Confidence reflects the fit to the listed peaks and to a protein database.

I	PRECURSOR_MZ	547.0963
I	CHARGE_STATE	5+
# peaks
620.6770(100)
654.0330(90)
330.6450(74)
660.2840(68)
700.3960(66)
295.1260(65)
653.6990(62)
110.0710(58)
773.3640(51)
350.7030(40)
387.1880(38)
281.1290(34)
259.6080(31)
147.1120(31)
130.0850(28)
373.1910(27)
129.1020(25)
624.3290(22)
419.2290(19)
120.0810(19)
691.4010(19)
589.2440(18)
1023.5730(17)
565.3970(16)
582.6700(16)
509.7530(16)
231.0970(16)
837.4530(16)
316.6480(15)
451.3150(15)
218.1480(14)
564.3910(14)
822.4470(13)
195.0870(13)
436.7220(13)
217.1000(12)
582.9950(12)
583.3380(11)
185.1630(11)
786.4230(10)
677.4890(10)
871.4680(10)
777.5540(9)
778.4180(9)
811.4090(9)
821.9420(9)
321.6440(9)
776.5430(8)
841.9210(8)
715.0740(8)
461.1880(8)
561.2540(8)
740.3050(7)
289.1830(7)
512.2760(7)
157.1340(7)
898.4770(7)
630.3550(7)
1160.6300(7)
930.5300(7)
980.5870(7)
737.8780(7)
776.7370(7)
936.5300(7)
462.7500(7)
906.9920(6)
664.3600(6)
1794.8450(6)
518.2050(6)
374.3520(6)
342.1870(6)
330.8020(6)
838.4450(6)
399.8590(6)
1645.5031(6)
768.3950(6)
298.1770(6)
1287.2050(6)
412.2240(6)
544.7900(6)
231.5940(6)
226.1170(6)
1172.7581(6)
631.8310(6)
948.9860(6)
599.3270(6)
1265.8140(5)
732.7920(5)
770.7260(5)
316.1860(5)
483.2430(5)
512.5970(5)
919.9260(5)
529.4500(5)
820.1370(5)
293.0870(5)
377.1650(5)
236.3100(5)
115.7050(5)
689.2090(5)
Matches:
1) GHEHGAALVNARPPQFLVHPQSVAAK - firm
Modifications: none
Monoisotopic mass: 2730.4466 Da
Error: -0.6 ppm
Share of listed intensity explained: 66%
Bond coverage: 16 of 25
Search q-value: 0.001
Observed mass: 2730.445 Da
Order taken from the database: G1-H2, E3-H4, A11-Q15, P20-V23
Explained peaks:
m/z 110.0710: immonium H
m/z 120.0810: immonium F
m/z 129.1020: y1-H2O
m/z 130.0850: y1-NH3
m/z 147.1120: y1
m/z 195.0870: b2
m/z 218.1480: y2
m/z 226.1170: int(PQ)
m/z 231.0970: b4++
m/z 259.6080: b5++
m/z 289.1830: y3
m/z 295.1260: b6++
m/z 321.6440: b7-H2O++
m/z 330.6450: b7++
m/z 342.1870: y7-NH3++
m/z 350.7030: y7++
m/z 387.1880: b8++
m/z 419.2290: y8++
m/z 436.7220: b9++
m/z 461.1880: b4
m/z 512.5970: b15+++
m/z 518.2050: b5
m/z 561.2540: a6
m/z 582.6700: y16+++
m/z 589.2440: b6
m/z 620.6770: y17+++
m/z 653.6990: y18+++
m/z 654.0330: y18+++ 13C
m/z 660.2840: b7
m/z 691.4010: y19+++
m/z 700.3960: y7
m/z 715.0740: y20+++
m/z 768.3950: b15++
m/z 773.3640: b8
m/z 837.4530: y8
m/z 841.9210: b16++
m/z 898.4770: b17++
m/z 936.5300: y9

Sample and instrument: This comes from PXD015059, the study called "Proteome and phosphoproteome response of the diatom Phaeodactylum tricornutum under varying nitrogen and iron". Conditions of this sample: organism: Phaeodactylum tricornutum; material: cells. enzyme=trypsin. The instrument was LTQ Orbitrap Velos.